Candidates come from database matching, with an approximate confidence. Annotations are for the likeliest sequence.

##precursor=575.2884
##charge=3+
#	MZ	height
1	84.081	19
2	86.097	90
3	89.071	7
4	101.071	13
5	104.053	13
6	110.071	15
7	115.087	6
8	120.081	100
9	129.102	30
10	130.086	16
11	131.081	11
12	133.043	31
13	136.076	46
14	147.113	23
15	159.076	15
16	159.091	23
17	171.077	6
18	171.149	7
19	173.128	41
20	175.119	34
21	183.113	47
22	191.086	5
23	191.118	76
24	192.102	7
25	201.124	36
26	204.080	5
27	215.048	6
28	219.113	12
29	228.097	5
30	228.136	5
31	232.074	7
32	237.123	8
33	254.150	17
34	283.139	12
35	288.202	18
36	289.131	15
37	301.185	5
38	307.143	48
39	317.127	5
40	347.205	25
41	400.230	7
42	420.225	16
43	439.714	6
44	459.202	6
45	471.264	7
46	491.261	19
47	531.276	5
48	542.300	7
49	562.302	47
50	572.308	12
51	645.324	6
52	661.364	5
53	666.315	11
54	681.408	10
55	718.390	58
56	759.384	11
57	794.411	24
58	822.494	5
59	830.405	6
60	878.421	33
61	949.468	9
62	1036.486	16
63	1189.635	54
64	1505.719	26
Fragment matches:
175.119,y1
666.315,y5
794.411,y6
1189.635,y10
1505.719,y14
219.113,b2
191.118,a2
283.139,internal PAN
84.081,imm(K-NH3)
86.097,imm(L/I)
101.071,imm(Q)
120.081,imm(F)
136.076,imm(Y)
Top candidate: AFGGSDPANIKEYQAR
ID confidence: 65%
Alternatives: DKTFEELDALAASWK (5%); anything else (30%)
Different peptides fit this precursor.

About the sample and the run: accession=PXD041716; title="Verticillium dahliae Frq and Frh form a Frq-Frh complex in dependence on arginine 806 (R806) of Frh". The material is from Verticillium dahliae JR2. Proteins were subjected to digestion with trypsin. The peptides were measured on Q Exactive HF. Fragment m/z values are singly charged equivalents where a charge could be assigned, and as recorded otherwise.